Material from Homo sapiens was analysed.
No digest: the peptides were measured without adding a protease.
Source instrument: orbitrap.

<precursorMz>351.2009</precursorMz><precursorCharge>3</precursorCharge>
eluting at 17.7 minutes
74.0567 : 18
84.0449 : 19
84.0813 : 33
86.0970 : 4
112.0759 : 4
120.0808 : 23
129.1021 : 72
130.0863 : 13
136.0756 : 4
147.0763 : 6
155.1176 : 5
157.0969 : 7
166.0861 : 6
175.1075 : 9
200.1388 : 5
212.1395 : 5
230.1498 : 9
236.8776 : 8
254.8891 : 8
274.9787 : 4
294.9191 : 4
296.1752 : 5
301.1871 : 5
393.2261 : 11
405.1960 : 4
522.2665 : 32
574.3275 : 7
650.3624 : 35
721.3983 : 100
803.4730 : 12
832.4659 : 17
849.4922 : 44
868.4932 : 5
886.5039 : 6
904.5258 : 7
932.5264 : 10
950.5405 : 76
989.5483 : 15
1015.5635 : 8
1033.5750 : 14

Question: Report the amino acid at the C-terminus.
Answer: The residue is phenylalanine (F).

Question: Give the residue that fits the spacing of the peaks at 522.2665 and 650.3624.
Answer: The match is lysine (K): gap 128.0959, residue mass 128.0950.

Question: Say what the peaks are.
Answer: y6 (721.3983) | y8 (950.5405) | y7 (849.4922) | y5 (650.3624) | immonium K-NH3 (84.0813) | y4 (522.2665) | immonium F (120.0808) | immonium E-H2O (84.0449) | y7-NH3 (832.4659) | y3 (393.2261) | y8-H2O (932.5264) | internal TK (230.1498) | a2 (175.1075) | b3-H2O(2+) (157.0969) | b8 (886.5039) | y1 (166.0861) | internal TK-H2O (212.1395) | b8-H2O (868.4932) | internal KA (200.1388) | internal TKA (301.1871)

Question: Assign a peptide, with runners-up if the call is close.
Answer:
1. TTKAKERAF	very strong

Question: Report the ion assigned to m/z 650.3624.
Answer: Identity of m/z 650.3624: y5 - the last 5 residues (KERAF), charge 1+.

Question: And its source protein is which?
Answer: Mitofusin-2 (MFN2, O95140), residues 653 to 661.

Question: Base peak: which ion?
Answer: The peak at m/z 721.3983 is assigned to y6, which represents the last 6 residues (AKERAF), charge 1+.

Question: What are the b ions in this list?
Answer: b8.